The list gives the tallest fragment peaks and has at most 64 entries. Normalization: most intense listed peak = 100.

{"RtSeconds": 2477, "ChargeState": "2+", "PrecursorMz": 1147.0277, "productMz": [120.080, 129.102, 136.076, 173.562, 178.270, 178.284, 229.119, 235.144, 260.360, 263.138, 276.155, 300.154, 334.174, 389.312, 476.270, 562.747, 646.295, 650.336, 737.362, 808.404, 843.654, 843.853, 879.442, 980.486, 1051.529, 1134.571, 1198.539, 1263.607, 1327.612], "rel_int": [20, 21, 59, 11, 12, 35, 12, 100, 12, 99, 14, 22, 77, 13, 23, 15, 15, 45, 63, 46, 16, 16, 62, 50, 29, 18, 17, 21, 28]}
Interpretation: YVALDFEQEM[+15.9949]ATAASSSSLEK (prob. 99%)
PTMs: oxidation on M10 | Explained intensity: 83% | Backbone bonds with an ion: 12 of 20 | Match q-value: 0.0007 | Residues the ladder does not order: Y1-V2, L4-Q8, S18-L19, E20-K21
Fragment annotation: immonium F 120.080; y1-H2O 129.102; immonium Y 136.076; int LD 229.119; a2 235.144; b2 263.138; y2 276.155; int ALD 300.154; b3 334.174; y4 476.270; y6 650.336; y7 737.362; y8 808.404; y9 879.442; y10 980.486; y11 1051.529; y12 1198.539; y13-CH4SO 1263.607; y13 1327.612

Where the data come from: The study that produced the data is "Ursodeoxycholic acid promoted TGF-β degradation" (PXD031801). Species sampled: Mus musculus. Enzymatic digestion was performed using trypsin. Fragment spectra were generated by HCD and measured on Orbitrap Fusion Lumos.